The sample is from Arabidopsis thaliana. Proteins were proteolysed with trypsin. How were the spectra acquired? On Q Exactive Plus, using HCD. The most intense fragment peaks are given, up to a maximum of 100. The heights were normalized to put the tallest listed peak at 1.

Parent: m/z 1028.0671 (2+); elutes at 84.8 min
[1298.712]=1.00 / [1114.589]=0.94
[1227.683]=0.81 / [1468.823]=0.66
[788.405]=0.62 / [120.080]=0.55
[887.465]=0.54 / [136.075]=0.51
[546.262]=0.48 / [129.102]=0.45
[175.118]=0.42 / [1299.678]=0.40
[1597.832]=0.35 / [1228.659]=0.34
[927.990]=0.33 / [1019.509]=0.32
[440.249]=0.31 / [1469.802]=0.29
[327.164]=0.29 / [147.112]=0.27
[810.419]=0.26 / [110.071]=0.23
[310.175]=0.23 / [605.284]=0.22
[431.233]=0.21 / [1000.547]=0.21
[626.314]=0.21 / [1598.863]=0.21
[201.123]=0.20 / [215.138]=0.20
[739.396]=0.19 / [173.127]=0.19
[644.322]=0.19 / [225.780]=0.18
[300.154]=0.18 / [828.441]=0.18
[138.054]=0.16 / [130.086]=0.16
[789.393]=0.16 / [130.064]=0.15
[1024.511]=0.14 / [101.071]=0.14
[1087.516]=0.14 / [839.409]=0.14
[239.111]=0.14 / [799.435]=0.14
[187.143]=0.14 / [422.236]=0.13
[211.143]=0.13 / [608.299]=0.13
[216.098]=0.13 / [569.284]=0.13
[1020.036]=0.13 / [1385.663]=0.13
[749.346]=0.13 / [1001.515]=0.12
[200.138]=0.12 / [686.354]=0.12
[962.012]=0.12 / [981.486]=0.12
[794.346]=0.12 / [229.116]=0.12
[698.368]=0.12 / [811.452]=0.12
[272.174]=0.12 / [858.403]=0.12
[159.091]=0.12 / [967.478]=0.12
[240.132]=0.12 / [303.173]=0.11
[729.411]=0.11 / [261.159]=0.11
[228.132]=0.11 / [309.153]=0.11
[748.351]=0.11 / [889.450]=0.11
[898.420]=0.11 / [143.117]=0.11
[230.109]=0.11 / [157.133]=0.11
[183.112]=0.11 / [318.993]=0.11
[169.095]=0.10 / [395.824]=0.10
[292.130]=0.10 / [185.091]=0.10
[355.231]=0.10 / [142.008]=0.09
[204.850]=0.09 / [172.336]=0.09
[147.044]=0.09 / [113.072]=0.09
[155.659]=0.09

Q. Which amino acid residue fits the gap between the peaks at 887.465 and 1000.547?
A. Gap 113.082: leucine or isoleucine (L/I), residue mass 113.084.

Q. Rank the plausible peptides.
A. SIGSIEGLALNLVK(gg)DQQR (prob. 99%)

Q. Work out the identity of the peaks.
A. 101.07 = imm Q, 173.13 = a2, 175.12 = y1, 183.11 = b2-18, 200.14 = internal-LN-28, 201.12 = b2, 228.13 = internal-LN, 240.13 = b3-18, 300.15 = internal-IEG, 303.17 = y2, 327.16 = b4-18, 355.23 = internal-GLAL, 431.23 = y3, 440.25 = b5-18, 546.26 = y4, 569.28 = b6-18, 626.31 = b7-18, 644.32 = b7, 739.40 = b8-18, 788.41 = y5, 799.44 = y13(2+), 828.44 = b9, 887.47 = y6, 927.99 = y16(2+), 1000.55 = y7, 1114.59 = y8, 1227.68 = y9, 1298.71 = y10, 1468.82 = y12

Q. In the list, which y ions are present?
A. y1, y2, y3, y4, y5, y6, y7, y8, y9, y10, y12, y13 and y16.